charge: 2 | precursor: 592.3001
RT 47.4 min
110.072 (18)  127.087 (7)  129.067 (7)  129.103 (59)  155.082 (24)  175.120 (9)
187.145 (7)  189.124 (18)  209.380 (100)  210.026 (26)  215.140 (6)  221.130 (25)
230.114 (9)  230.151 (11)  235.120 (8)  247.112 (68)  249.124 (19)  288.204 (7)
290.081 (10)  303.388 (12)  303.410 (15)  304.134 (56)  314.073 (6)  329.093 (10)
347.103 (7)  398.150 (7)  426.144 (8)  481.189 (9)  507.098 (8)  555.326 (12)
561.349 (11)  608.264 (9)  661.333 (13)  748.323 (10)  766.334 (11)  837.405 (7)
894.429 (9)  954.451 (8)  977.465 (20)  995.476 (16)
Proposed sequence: TKPHC[Carbamidomethyl]NVGTIG, medium, 75% or none of these, very low, 25%
Peaks accounted for:
- 110.072: immonium H
- 189.124: y2
- 230.151: b2
- 304.134: b5-NH3++
- 608.264: internal PHC[Carbamidomethyl]NV
- 837.405: b7
- 894.429: b8
- 954.451: y9
- 977.465: b9-H2O
- 995.476: b9

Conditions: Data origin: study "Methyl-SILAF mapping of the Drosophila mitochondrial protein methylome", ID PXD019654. This sample is of Drosophila melanogaster origin. Proteins were proteolysed with trypsin. Fragmentation method: HCD.